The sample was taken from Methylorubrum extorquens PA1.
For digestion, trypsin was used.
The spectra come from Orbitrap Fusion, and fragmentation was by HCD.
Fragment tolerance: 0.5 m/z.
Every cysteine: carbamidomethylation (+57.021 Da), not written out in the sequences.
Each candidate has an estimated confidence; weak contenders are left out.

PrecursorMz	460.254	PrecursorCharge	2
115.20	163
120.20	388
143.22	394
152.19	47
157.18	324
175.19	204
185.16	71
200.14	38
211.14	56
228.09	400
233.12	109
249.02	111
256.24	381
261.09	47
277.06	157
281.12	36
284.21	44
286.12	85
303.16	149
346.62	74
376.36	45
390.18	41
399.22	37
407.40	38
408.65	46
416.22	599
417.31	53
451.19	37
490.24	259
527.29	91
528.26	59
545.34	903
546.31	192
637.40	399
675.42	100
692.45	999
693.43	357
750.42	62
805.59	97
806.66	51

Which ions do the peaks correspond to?
| m/z | ion |
|---|---|
| 175.19 | y1 |
| 416.22 | y4 |
| 545.34 | y5 |
| 692.45 | y6 |
| 346.62 | y6^2 |
| 228.09 | b3 |
| 157.18 | y1-H2O |
| 399.22 | y4-NH3 |
| 527.29 | y5-H2O |
| 675.42 | y6-NH3 |
| 211.14 | b3-NH3 |
| 200.14 | a3 |
| 451.19 | precursor-H2O^2 |
| 120.20 | imm F |
| 417.31 | y4 M+1 |
| 546.31 | y5 M+1 |
| 693.43 | y6 M+1 |

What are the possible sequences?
{"AGVFEAGLR": "98%"}

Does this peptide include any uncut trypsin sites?
Missed cleavages: none.

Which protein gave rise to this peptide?
Uncharacterized protein (Mchl_5563, B7L391), residues 82 to 90.

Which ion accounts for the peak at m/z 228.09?
m/z 228.09: b3, the first 3 residues (AGV), charge 1+.